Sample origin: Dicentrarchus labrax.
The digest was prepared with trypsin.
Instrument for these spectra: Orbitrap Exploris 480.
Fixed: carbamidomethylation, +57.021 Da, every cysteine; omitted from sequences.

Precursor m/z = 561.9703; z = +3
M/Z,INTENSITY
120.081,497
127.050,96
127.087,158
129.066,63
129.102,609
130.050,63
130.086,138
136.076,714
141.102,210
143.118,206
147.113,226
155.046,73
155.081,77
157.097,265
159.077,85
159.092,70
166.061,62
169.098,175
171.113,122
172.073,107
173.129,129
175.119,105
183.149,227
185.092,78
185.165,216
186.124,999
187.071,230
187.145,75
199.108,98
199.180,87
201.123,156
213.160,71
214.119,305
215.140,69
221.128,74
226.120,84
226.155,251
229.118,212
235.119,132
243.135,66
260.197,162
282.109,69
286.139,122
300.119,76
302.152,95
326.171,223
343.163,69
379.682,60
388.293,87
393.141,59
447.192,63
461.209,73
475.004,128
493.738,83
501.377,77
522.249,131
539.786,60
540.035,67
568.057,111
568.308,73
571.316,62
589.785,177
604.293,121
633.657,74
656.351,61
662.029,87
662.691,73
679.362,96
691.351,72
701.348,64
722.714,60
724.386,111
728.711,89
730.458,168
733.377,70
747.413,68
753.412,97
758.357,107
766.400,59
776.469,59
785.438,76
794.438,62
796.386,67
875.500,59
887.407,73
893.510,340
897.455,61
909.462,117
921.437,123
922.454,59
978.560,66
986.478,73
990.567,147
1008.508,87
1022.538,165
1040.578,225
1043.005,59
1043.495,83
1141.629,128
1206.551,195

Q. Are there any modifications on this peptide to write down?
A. No modification to report.

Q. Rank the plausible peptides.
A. NVIDTTFYNDIKLK 99%

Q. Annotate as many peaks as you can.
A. [(120.081, "F immonium"), (129.102, "y1-H2O"), (130.086, "y1-NH3"), (136.076, "Y immonium"), (147.113, "y1"), (186.124, "a2"), (214.119, "b2"), (260.197, "y2"), (343.163, "internal NDI"), (388.293, "y3"), (393.141, "internal YND"), (501.377, "y4"), (571.316, "y9 2+"), (679.362, "y11 2+"), (785.438, "y13 2+"), (875.500, "y7-H2O"), (893.510, "y7"), (1040.578, "y8"), (1141.629, "y9")]

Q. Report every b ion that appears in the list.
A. b2.

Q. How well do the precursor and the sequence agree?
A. The m/z calculates to 561.9699, so the error is +0.7 ppm.

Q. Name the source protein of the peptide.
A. Apolipoprotein Ba (apoba, A0A8C4DSJ0), residues 2459 to 2472.

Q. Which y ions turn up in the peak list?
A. y1, y2, y3, y4, y7, y8, y9, y11 and y13.